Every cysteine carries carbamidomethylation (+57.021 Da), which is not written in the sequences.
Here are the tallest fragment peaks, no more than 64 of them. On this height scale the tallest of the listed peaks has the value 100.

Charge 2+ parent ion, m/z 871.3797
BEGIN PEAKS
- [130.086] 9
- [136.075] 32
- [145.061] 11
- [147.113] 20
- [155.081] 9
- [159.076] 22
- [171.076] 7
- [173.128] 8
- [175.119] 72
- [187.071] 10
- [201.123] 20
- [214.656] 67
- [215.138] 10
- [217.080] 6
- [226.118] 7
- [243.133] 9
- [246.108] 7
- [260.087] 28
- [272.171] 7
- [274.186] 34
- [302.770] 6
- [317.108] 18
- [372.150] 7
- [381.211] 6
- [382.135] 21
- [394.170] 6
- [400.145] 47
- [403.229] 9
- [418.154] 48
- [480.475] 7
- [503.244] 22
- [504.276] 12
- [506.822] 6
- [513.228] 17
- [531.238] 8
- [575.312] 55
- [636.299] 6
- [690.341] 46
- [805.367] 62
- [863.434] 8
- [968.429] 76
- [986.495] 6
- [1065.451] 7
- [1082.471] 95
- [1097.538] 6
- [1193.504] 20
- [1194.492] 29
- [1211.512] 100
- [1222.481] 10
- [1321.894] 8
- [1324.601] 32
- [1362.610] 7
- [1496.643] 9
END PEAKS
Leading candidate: TGSGDIENYN(+0.98)DATQ(+0.98)VR
Assignment confidence: 0.99
Competing matches: none in contention
Chemical formula: C70H108N20O32
Monoisotopic mass: 1740.7439 Da
Precursor error: +0.6 ppm
Intensity explained: 78%
Bond coverage: 13 of 15
Measured neutral mass: 1740.745 Da
Peak annotations: 1211.512 is y10, 1082.471 is y9, 968.429 is y8, 175.119 is y1, 805.367 is y7, 575.312 is y5, 418.154 is b5, 400.145 is b5-H2O, 690.341 is y6, 274.186 is y2, 1324.601 is y11, 136.075 is Imm-Y, 1194.492 is y10-NH3, 260.087 is int(SGD), 503.244 is a6, 159.076 is b2, 1193.504 is y10-H2O, 317.108 is int(GSGD), 513.228 is b6-H2O, 504.276 is y4, 145.061 is int(GS), 215.138 is int(IE-CO), 187.071 is int(DA), 1496.643 is y13, 403.229 is y3, 243.133 is int(IE), 531.238 is b6, 1065.451 is y9-NH3, 246.108 is b3

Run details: Sample conditions: organism: Homo sapiens (ancient); material: dental calculus; extract: demineralized, SP3 protein extraction. The protease here was trypsin. The peptides were measured on Q Exactive.